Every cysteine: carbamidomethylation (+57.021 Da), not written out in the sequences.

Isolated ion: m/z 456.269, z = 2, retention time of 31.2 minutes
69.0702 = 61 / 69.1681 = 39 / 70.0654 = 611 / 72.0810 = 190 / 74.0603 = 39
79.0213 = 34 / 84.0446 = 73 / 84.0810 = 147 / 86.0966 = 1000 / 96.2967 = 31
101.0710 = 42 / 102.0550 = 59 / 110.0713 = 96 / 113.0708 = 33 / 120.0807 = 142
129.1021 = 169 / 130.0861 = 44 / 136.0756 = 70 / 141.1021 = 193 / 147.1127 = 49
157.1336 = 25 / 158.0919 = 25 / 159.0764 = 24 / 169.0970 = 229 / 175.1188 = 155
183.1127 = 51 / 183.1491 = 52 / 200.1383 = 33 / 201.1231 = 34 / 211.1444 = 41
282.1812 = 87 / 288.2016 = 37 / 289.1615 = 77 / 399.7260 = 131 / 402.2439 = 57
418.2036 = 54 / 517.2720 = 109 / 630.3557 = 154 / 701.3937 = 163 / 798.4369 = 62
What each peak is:
m/z 175.1188: y1
m/z 289.1615: y2
m/z 418.2036: y3
m/z 517.2720: y4
m/z 630.3557: y5
m/z 701.3937: y6
m/z 399.7260: y7^2+
m/z 211.1444: b2
m/z 282.1812: b3
m/z 158.0919: y1-NH3
m/z 183.1491: a2
m/z 141.1021: internal PA-CO
m/z 169.0970: internal PA
m/z 70.0654: imm(P)
m/z 72.0810: imm(V)
m/z 84.0446: imm(E-H2O)
m/z 86.0966: imm(L/I)
m/z 102.0550: imm(E)
ID: IPALVENR - 99%
Molecular formula: C40H70N12O12 | Cleavages seen: 7 of 7 | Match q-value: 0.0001 | Source protein: Glycogen debranching enzyme (glgX, Q8X6X8) | Protein positions: 561-568 | Organism: Escherichia coli | Neutral mass: 910.523 Da | Residues whose order the peaks leave open: none

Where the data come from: The sample originates from Escherichia coli. Protease for the digest: trypsin. Spectra were recorded on Q Exactive using HCD fragmentation.